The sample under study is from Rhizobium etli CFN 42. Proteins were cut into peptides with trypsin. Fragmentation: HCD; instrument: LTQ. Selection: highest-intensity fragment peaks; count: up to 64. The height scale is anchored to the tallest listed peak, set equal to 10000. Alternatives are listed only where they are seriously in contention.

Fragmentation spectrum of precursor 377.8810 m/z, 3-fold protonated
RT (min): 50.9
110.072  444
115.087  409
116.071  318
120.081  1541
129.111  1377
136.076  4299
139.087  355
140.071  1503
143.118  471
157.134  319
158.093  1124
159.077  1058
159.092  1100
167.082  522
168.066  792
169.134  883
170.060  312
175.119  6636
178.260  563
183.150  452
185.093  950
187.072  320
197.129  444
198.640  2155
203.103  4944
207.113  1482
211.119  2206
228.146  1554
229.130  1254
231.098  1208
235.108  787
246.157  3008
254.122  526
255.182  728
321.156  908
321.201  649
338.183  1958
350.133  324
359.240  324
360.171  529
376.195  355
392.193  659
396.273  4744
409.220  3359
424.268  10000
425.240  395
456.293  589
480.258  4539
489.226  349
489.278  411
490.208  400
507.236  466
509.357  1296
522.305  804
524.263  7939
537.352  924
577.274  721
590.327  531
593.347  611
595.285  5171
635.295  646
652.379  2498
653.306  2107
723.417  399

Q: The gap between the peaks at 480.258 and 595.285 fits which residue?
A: Gap: 115.027 | Match: aspartate (D) | Residue mass: 115.027

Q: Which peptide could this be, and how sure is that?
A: ARPVIDAYAR, 99%

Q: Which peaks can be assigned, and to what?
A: 175.119 y1; 246.157 y2; 409.220 y3; 480.258 y4; 595.285 y5; 228.146 b2; 424.268 b4; 537.352 b5; 652.379 b6; 723.417 b7; 158.093 y1-NH3; 229.130 y2-NH3; 392.193 y3-NH3; 577.274 y5-H2O; 211.119 b2-NH3; 396.273 a4; 509.357 a5; 159.077 int. DA-CO; 169.134 int. PV-CO; 187.072 int. DA; 197.129 int. PV; 207.113 int. AY-CO; 235.108 int. AY; 350.133 int. DAY; 425.240 int. PVID; 136.076 Y immonium